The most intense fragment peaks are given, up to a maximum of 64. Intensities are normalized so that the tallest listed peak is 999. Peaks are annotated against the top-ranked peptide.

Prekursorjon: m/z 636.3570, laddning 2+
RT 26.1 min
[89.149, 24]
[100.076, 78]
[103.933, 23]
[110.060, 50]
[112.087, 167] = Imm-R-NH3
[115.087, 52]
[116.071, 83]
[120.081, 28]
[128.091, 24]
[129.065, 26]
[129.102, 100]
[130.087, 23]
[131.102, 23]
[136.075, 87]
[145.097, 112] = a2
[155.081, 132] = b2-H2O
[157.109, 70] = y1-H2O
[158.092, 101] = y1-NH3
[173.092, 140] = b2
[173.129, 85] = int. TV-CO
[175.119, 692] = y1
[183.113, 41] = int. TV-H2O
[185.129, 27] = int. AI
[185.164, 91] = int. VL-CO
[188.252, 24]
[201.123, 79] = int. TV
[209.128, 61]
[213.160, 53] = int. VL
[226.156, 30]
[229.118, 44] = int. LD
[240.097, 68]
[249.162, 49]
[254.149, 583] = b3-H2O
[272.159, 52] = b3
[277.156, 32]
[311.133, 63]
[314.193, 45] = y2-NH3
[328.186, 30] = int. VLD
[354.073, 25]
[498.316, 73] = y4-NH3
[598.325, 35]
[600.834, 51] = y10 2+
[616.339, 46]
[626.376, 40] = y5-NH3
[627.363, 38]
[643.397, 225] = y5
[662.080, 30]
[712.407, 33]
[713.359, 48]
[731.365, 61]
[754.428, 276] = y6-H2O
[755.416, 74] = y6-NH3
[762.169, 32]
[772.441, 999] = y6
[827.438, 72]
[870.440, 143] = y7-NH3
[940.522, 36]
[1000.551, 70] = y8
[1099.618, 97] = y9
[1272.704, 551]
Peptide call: ATVLDEQAIRR (prob. 99%)
Chemical formula: C53H94N18O18
Calculated monoisotopic mass: 1270.6993 Da
Mass error: +0.1 ppm
Share of listed intensity explained: 70%
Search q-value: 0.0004
Source protein: Bifunctional protein PyrR (pyrR, A0A0B6A7B1)

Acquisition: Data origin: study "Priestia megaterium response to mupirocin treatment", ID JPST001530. Sample source (organism): Priestia megaterium NBRC 15308 = ATCC 14581. Conditions of this sample: strain: NBRC 15308 (ATCC 14581). Proteins were subjected to digestion with trypsin. The instrument used was Q Exactive.